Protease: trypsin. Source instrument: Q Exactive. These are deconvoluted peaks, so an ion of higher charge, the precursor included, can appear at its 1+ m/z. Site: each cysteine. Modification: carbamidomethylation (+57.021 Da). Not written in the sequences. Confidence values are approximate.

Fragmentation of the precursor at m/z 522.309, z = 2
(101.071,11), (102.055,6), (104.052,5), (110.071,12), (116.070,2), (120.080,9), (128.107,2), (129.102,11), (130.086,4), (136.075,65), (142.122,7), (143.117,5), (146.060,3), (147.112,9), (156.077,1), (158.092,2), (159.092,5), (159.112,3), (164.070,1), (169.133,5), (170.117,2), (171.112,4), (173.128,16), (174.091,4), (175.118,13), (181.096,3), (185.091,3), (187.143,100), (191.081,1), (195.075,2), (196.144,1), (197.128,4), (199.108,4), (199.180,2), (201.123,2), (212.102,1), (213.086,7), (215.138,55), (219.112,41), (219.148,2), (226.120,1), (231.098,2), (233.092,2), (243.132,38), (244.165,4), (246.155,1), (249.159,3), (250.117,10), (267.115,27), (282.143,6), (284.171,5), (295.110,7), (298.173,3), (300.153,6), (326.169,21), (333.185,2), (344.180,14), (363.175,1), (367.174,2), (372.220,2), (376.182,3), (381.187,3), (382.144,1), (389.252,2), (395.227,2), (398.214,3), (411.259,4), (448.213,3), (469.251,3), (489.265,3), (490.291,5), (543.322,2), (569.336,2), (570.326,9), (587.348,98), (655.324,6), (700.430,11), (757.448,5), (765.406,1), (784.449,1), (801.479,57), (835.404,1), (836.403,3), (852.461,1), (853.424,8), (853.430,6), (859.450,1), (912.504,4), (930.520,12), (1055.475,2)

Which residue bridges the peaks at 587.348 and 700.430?
Observed 113.082, residue mass 113.084, matched to leucine or isoleucine (L/I).

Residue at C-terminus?
Arginine, R.

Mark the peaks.
102.055 immonium E; 158.092 y1-NH3+; 171.112 PT-CO internal; 175.118 y1+; 181.096 PT-H2O internal; 199.108 PT internal; 213.086 ET-H2O internal; 215.138 a2+; 231.098 ET internal; 243.132 b2+; 282.143 PTT-H2O internal; 300.153 PTT internal; 326.169 b3-H2O+; 344.180 b3+; 372.220 y3-NH3+; 389.252 y3+; 490.291 y4+; 569.336 y5-H2O+; 570.326 y5-NH3+; 587.348 y5+; 700.430 y6+; 784.449 y7-NH3+; 801.479 y7+; 912.504 y8-H2O+; 930.520 y8+

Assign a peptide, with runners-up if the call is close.
IETLPTTIR (prob. 99%)